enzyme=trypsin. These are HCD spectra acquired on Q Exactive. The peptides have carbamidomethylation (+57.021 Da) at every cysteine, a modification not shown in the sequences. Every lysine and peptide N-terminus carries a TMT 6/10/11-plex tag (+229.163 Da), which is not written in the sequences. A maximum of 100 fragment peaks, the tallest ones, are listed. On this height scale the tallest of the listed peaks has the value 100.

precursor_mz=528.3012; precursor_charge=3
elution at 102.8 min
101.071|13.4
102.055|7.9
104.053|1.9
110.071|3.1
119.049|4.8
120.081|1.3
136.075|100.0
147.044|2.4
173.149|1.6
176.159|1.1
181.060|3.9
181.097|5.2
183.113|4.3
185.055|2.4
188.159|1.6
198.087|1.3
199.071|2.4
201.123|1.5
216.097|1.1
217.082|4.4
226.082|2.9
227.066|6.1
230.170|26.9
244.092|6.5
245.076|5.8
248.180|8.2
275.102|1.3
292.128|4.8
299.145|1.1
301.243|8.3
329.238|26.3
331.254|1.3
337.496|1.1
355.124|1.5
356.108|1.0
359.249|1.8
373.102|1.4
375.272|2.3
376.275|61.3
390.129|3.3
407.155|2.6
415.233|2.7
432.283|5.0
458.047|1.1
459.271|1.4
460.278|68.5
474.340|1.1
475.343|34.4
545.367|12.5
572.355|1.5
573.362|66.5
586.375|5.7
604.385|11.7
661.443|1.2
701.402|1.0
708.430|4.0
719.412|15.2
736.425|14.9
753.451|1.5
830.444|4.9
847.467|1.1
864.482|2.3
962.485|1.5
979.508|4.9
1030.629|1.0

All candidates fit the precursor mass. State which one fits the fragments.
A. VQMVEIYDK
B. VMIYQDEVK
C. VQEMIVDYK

VMIYQDEVK, labeled B. b and y ions matched: 2 for A, 11 for B and 2 for C.

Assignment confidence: 99%
Marked peaks: immonium Q at 101.07, immonium E at 102.06, immonium M at 104.05, immonium Y at 136.08, int. QD-CO at 216.10, int. DE-CO at 217.08, int. DE-H2O at 227.07, whole tag at 230.17, int. QD at 244.09, int. DE at 245.08, int. YQ at 292.13, a1+ at 301.24, b1+ at 329.24, y1-NH3+ at 359.25, y1+ at 376.28, int. YQD at 407.16, y5-H2O++ at 415.23, a2+ at 432.28, b2+ at 460.28, y2+ at 475.34, a3+ at 545.37, b3+ at 573.36, y3-H2O+ at 586.38, y3+ at 604.39, y4-H2O+ at 701.40, a4+ at 708.43, y4+ at 719.41, b4+ at 736.43, y5-NH3+ at 830.44, y5+ at 847.47, b5+ at 864.48, b6-NH3+ at 962.49, b6+ at 979.51